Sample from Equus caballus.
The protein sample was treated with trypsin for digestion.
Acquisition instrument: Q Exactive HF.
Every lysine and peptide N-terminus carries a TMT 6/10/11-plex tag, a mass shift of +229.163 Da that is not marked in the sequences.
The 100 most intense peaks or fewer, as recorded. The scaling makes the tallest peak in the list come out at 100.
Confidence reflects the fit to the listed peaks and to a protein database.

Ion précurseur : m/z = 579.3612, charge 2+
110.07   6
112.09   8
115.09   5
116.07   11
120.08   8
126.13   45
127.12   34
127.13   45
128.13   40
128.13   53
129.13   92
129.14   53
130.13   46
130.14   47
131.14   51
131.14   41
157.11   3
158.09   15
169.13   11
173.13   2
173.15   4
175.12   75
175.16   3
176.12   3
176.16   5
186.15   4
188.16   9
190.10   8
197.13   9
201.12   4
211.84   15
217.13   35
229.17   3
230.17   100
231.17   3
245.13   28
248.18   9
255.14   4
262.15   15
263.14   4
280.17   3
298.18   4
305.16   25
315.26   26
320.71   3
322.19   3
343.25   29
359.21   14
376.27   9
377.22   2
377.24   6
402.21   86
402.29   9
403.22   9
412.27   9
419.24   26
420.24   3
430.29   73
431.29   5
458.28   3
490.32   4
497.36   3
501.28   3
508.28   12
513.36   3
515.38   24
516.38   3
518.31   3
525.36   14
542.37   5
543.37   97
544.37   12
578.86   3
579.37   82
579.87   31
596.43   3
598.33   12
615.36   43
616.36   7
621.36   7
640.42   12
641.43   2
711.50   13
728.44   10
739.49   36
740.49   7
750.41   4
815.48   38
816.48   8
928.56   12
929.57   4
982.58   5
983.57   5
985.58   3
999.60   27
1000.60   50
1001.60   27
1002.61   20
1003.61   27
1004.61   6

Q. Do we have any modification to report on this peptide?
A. No.

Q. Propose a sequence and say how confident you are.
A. LSIPVPFR
Assignment confidence: 0.99

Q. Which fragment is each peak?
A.
m/z 230.17: tag ion
m/z 543.37: b3
m/z 129.13: reporter ion
m/z 402.21: y3-NH3
m/z 579.37: precursor++
m/z 175.12: y1
m/z 430.29: b2
m/z 129.14: reporter ion
m/z 128.13: reporter ion
m/z 131.14: reporter ion
m/z 130.14: reporter ion
m/z 130.13: reporter ion
m/z 127.13: reporter ion
m/z 126.13: reporter ion
m/z 615.36: y5
m/z 131.14: reporter ion
m/z 128.13: reporter ion
m/z 815.48: y7
m/z 739.49: b5
m/z 217.13: int(PF-CO)
m/z 127.12: reporter ion
m/z 579.87: precursor++ iso1
m/z 343.25: b1
m/z 245.13: int(PF)
m/z 315.26: a1
m/z 419.24: y3
m/z 305.16: y2-NH3
m/z 515.38: a3
m/z 158.09: y1-NH3
m/z 525.36: b3-H2O
m/z 711.50: a5
m/z 640.42: b4
m/z 544.37: b3 iso1
m/z 598.33: y5-NH3
m/z 169.13: int(PV-CO)
m/z 728.44: y6
m/z 197.13: int(PV)
m/z 412.27: b2-H2O
m/z 402.29: a2
m/z 403.22: y3-NH3 iso1
m/z 816.48: y7 iso1
m/z 120.08: imm. F
m/z 112.09: imm. R-NH3
m/z 616.36: y5 iso1
m/z 740.49: b5 iso1
m/z 431.29: b2 iso1
m/z 298.18: int(SIP)
m/z 201.12: int(SI)
m/z 420.24: y3 iso1
m/z 231.17: tag ion iso1
m/z 516.38: a3 iso1
m/z 176.12: y1 iso1
m/z 157.11: y1-H2O
m/z 518.31: y4
m/z 280.17: int(SIP-H2O)
m/z 322.19: y2
m/z 501.28: y4-NH3
m/z 173.13: int(SI-CO)
m/z 641.43: b4 iso1